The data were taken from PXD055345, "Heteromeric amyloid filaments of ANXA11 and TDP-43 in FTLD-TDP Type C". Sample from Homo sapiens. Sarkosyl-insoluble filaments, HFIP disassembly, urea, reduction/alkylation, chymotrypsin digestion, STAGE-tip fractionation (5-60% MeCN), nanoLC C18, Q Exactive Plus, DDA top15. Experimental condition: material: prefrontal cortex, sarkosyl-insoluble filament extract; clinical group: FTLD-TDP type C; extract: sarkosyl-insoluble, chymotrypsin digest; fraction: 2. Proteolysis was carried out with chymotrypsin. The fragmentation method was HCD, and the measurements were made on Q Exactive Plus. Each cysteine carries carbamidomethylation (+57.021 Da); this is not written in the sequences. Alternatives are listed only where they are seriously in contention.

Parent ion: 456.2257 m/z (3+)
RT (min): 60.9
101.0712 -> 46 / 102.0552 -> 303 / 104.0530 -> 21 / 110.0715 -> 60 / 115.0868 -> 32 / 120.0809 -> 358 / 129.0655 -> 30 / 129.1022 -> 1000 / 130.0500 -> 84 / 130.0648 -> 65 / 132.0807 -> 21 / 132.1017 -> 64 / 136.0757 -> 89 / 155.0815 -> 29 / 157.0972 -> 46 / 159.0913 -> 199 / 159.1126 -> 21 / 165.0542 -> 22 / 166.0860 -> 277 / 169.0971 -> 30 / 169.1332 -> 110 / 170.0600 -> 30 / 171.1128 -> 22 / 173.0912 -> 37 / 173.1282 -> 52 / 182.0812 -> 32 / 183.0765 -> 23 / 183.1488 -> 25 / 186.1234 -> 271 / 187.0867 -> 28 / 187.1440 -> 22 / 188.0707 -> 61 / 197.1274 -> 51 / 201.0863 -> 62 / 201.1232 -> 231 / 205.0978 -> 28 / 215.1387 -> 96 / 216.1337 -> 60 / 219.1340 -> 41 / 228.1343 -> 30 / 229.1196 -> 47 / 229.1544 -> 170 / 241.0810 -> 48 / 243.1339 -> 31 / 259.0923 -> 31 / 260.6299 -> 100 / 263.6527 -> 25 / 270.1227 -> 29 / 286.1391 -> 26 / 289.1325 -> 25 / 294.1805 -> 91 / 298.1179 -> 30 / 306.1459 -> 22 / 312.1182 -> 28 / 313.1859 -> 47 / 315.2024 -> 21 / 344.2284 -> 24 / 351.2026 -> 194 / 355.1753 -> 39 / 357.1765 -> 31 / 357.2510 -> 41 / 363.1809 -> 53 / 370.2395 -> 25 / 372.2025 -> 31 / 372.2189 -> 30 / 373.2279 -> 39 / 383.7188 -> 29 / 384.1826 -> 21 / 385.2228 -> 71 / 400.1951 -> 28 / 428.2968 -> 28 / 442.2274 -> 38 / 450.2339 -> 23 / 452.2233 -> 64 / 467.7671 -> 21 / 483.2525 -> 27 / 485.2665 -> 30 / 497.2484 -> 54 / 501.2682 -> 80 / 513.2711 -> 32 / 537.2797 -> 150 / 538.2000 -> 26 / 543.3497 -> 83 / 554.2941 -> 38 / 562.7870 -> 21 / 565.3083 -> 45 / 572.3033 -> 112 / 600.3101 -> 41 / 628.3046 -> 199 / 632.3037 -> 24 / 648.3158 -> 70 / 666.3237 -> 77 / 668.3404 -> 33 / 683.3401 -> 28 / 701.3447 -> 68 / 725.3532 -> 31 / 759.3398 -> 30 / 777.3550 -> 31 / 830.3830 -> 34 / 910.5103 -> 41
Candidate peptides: {"SKGVEAEEWGKF": "firm, 98%"}
Modified residues: none
Chemical formula: C62H91N15O20
Theoretical neutral mass: 1365.6565 Da
Precursor mass error: -0.9 ppm
Matched intensity: 34%
Bonds covered: 9 of 11
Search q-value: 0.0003
Residues the ladder does not order: S1-K2, G3-V4
Fragment assignments:
* 102.0552 = imm E
* 120.0809 = imm F
* 159.0913 = imm W
* 166.0860 = y1
* 216.1337 = b2
* 260.6299 = y4-17^2+
* 294.1805 = y2
* 344.2284 = a4
* 351.2026 = y3
* 357.1765 = int GVEA
* 372.2025 = int WGK
* 372.2189 = b4
* 483.2525 = b5-18
* 501.2682 = b5
* 537.2797 = y4
* 554.2941 = b6-18
* 572.3033 = b6
* 648.3158 = y5-18
* 666.3237 = y5
* 683.3401 = b7-18
* 701.3447 = b7
* 777.3550 = y6-18
* 830.3830 = b8
Likely also present: DLGRGEPVSVKPL/3 at m/z 456.26, with y1 132.1017, b2 229.1196, y2 229.1544, b3 286.1391, y3 357.2510, y5 543.3497, b6 628.3046, b7 725.3532